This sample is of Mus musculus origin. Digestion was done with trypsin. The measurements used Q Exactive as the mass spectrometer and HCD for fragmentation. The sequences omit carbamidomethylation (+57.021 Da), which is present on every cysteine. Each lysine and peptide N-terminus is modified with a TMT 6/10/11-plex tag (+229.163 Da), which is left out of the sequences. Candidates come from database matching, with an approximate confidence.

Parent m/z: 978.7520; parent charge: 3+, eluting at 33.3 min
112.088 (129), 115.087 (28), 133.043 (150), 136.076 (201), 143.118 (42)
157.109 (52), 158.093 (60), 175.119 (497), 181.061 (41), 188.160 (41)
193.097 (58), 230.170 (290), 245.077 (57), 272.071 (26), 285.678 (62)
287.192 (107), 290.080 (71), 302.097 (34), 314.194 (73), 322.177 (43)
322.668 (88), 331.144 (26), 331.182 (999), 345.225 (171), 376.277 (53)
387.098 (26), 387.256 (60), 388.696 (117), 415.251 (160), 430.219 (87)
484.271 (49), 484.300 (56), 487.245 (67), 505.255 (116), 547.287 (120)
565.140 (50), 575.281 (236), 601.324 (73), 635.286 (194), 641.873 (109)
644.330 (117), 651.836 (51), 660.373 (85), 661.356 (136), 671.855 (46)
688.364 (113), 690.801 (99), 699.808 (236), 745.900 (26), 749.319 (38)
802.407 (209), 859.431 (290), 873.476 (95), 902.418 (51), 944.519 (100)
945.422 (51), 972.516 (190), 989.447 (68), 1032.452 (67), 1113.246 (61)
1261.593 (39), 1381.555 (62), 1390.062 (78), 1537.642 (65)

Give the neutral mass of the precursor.
2933.234 Da, calculated as (m/z − 1.00728) × 3.

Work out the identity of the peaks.
331.182 → y5++
175.119 → y1
230.170 → cleaved tag
859.431 → b6
575.281 → b3
699.808 → y12++
802.407 → b5
136.076 → immonium Y
635.286 → y11++
972.516 → b7
415.251 → b2
133.043 → immonium C(cam)
661.356 → y5
112.088 → immonium R-NH3
547.287 → a3
644.330 → y5-NH3
388.696 → y6++
688.364 → b4
287.192 → b1
944.519 → a7
690.801 → y12-H2O++
322.668 → y5-NH3++
660.373 → a4
314.194 → y2-NH3
290.080 → internal CE
1032.452 → y9-NH3
487.245 → internal CGIR
158.093 → y1-NH3
387.256 → a2
245.077 → internal DE
484.300 → y4-NH3
157.109 → y1-H2O
945.422 → y8-NH3
565.140 → internal CECD
1261.593 → b9
302.097 → internal DEG
272.071 → internal CE-H2O
331.144 → internal GLC

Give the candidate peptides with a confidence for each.
GQCLNGLCECDEGYSGEDCGIRR
Estimated confidence: very strong, 99%
Other possibilities: none close

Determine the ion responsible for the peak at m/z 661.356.
The identity of the m/z 661.356 peak is y5: the last 5 residues (CGIRR), charge 1+.

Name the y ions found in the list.
y1, y5, y6, y11 and y12.

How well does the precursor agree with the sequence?
Using the theoretical m/z of 978.7527, one obtains an error of -0.7 ppm.

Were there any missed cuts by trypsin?
The sequence shows 1: after R22.